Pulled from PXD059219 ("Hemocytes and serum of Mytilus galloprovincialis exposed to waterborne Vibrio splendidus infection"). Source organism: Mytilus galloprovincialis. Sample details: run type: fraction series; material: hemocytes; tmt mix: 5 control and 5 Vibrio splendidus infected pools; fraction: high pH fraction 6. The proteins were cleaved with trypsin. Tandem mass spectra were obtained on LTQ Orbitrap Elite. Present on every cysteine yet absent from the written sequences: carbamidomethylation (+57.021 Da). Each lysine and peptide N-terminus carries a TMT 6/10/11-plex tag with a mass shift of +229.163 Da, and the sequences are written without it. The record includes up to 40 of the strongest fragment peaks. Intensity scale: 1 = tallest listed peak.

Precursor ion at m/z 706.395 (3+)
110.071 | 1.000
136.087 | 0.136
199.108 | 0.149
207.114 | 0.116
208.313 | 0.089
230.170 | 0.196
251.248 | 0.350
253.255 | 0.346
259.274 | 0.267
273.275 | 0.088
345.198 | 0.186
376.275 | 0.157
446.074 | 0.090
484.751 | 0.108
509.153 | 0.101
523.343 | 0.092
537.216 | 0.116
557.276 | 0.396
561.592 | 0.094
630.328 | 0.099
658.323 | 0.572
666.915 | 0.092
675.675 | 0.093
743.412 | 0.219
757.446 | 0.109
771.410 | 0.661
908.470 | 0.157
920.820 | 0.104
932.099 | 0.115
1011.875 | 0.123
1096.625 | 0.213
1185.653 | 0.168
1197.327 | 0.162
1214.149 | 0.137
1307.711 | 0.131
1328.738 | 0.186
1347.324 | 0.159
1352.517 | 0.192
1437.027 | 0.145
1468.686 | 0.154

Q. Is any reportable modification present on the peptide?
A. Nope.

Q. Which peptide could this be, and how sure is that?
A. DPDTIHLPELSFFK 99%

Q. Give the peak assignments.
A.
  376.275 y1
  523.343 y2
  757.446 y4
  1096.625 y7
  345.198 b1
  557.276 b3
  658.323 b4
  771.410 b5
  908.470 b6
  630.328 a4
  743.412 a5
  110.071 Imm-H
  230.170 tag ion